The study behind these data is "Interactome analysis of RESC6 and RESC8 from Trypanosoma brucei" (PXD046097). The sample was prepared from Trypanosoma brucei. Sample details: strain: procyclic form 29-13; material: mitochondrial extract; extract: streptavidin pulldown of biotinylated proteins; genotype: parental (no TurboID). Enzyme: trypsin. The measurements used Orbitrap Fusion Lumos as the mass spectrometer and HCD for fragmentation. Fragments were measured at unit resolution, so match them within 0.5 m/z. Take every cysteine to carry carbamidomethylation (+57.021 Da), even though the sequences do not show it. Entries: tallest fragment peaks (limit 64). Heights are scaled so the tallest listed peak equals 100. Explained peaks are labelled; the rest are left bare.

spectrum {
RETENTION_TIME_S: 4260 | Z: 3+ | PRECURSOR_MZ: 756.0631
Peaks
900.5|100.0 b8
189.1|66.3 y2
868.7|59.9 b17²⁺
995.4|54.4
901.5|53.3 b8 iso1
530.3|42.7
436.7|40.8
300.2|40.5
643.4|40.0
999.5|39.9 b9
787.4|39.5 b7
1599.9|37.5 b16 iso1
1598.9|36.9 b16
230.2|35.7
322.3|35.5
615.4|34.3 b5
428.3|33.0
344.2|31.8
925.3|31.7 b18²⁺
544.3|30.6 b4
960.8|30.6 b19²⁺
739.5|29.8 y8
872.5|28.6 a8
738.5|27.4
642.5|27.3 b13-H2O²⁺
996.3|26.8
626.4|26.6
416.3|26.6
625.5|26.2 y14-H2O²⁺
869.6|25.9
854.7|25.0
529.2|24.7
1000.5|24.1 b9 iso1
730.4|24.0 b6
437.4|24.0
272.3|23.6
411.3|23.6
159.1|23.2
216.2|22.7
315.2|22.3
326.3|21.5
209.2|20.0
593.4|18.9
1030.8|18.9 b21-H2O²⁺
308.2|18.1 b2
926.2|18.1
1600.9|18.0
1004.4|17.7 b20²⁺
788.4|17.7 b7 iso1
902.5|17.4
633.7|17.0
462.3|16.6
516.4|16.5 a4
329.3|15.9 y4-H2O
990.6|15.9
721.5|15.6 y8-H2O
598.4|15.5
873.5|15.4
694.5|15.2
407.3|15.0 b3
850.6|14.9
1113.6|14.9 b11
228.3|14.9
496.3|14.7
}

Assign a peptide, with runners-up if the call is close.
FCVHADGIVGGSTLLAHIASAAV (0.99)

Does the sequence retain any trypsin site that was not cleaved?
Count: 0.